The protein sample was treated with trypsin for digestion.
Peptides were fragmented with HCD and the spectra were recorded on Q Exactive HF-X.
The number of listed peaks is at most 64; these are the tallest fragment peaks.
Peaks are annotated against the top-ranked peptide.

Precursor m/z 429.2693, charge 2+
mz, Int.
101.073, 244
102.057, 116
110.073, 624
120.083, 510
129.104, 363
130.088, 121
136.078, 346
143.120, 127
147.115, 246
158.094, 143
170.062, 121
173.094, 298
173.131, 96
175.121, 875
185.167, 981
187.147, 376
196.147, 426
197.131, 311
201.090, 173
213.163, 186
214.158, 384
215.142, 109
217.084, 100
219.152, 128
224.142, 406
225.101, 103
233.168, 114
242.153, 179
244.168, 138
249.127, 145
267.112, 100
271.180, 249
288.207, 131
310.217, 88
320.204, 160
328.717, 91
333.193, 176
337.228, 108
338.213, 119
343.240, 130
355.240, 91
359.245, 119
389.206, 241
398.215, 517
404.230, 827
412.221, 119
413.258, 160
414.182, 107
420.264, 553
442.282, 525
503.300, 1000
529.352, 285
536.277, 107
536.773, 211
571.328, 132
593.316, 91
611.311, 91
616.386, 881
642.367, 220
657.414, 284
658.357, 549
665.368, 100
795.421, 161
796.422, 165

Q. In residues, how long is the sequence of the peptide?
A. The peptide is 8 residues long.

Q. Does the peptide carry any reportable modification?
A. No, nothing to report.

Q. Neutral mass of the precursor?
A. Applying (m/z − 1.00728) × 2 yields 856.524 Da.

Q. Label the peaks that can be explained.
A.
ion	m/z
y1+	175.121
y3+	333.193
y4+	404.230
y5+	503.300
y6+	616.386
b2+	242.153
b3+	355.240
y1-NH3+	158.094
b2-H2O+	224.142
b3-H2O+	337.228
b3-NH3+	338.213
a1+	101.073
a2+	214.158
precursor-H2O++	420.264

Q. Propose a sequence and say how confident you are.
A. QLIVATGR [99%]
Another precursor seems to contribute: VIFEHSEPAVR (3+), giving b2+ 213.163, y4+ 442.282, y5+ 571.328, y6+ 658.357, y7+ 795.421